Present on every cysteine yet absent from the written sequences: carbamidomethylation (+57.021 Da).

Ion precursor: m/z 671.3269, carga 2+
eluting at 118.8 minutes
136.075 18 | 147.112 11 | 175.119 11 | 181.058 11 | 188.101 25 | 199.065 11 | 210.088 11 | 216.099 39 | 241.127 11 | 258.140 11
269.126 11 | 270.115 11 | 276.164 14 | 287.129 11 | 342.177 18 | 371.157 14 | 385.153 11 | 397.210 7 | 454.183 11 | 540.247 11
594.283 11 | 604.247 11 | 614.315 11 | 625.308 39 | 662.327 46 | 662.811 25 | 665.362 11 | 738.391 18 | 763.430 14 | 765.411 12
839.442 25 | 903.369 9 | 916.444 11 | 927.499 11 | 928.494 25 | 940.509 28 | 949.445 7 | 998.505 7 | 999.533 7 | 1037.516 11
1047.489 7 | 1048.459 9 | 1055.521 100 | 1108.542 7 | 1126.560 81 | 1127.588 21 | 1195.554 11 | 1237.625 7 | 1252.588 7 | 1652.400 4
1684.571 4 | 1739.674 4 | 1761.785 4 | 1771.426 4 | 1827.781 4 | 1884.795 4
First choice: NTADTTIYSVEK
P(correct): 99%
Share of listed intensity explained: 60%; Backbone bonds with an ion: 8 of 11; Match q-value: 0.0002; Order not fixed by the main ion series: Y8-E11
Fragment ions: 136.08 immonium Y, 147.11 y1, 188.10 a2, 216.10 b2, 258.14 y2-H2O, 269.13 b3-H2O, 604.25 b6, 614.32 y11++, 625.31 y5, 662.33 precursor-H2O++, 662.81 precursor-NH3++, 738.39 y6, 839.44 y7, 940.51 y8, 949.45 b9-H2O, 1037.52 y9-H2O, 1055.52 y9, 1108.54 y10-H2O, 1126.56 y10, 1195.55 b11

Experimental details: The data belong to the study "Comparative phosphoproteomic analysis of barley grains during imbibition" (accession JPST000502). Sample details: organism: Hordeum vulgare; strain: Golden Promise; material: embryo; extract: phosphopeptide enrichment (HAMMOC, titania). The digestion used trypsin. MS instrument: TripleTOF 5600.